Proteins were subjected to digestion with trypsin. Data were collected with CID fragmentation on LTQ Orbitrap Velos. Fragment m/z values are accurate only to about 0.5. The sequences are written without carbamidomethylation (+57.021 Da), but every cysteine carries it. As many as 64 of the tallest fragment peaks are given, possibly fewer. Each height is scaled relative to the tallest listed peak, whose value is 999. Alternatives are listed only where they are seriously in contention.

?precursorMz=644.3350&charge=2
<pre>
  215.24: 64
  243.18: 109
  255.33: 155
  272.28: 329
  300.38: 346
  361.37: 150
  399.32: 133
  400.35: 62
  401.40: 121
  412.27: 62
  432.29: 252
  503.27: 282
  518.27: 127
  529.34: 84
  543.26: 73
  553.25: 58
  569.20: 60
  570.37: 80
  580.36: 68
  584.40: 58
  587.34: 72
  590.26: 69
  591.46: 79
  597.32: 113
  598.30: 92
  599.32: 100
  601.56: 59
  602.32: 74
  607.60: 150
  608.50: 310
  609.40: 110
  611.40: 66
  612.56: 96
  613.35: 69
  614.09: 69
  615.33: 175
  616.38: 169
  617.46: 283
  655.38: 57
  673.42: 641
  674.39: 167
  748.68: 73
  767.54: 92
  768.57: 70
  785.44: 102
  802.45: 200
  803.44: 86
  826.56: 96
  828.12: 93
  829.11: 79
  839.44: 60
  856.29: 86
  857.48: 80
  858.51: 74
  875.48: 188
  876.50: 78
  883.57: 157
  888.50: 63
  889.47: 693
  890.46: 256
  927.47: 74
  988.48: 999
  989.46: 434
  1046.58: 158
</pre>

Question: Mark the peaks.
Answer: 361.37 y3 +GER, 432.29 y4 +A, 503.27 y5 +A, 616.38 y6 +L, 673.42 y7 +G, 802.45 y8 +E, 889.47 y9 +S, 988.48 y10 +V, 300.38 b2 +WI, 399.32 b3 +V, 615.33 b5 +SE, 785.44 b7 +GL, 927.47 b9 +AA, 599.32 y6-NH3, 597.32 b5-H2O, 767.54 b7-H2O, 839.44 b8-NH3, 272.28 a2, 587.34 a5, 674.39 y7 isotope, 803.44 y8 isotope, 890.46 y9 isotope, 989.46 y10 isotope

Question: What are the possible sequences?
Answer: WIVSEGLAAGER
Reliability: high, 99%
Alternative assignments: nothing close

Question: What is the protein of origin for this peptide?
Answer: Multidrug efflux RND membrane fusion protein (PP_3455, Q88HA5), residues 348 to 359.

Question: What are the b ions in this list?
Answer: b2, b3, b5, b7 and b9.

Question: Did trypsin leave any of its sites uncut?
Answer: It has none.